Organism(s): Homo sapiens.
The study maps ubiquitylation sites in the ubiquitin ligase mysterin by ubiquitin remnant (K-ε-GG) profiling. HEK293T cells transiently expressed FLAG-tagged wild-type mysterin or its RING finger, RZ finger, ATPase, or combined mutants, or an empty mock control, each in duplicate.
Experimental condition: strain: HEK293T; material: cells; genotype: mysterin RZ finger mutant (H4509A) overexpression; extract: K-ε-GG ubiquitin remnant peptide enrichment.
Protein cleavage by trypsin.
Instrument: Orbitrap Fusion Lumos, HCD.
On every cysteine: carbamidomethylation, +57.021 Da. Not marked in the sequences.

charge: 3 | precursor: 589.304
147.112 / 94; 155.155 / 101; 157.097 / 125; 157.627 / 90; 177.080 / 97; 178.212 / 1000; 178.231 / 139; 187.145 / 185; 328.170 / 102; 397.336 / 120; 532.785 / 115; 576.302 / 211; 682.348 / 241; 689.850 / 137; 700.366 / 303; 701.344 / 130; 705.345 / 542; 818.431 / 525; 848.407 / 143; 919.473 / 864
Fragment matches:
147.11: y1
576.30: y5
705.35: y6
818.43: y7
919.47: y8
700.37: b5
Proposed peptide: LK[GG]ENTFTIENESVK
Probability correct: 90%
Mods: a diglycine remnant of ubiquitin on K2; Formula: C76H124N20O28; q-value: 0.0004; Taxon: Homo sapiens; Observed mass: 1764.890 Da; Order not shown by the fragments: L1-T5, N10-V13